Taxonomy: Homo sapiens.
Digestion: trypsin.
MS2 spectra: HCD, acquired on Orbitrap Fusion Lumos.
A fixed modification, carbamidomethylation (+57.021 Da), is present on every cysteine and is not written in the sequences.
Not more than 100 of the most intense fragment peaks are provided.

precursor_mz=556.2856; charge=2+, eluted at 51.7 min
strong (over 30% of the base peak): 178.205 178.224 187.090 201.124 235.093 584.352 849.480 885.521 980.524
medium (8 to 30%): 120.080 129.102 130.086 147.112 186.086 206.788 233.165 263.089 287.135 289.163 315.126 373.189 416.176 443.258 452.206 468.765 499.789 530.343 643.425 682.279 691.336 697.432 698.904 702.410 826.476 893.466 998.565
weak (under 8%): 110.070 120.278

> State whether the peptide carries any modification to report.
Yes, it is modified: a diglycine remnant of ubiquitin on K4.

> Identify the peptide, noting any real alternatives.
1. MMFK[GG]EALK (prob. 99%)

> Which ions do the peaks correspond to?
m/z 147.11: y1 +K
m/z 702.41: y5
m/z 849.48: y6 +F
m/z 980.52: y7 +M
m/z 263.09: b2 +MM
m/z 129.10: y1-H2O
m/z 130.09: y1-NH3
m/z 443.26: y4-NH3
m/z 235.09: a2
m/z 120.08: F immonium

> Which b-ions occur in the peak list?
b2.

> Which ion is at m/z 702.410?
Ion y5 is the peak at m/z 702.410: the last 5 residues (KEALK), charge 1+.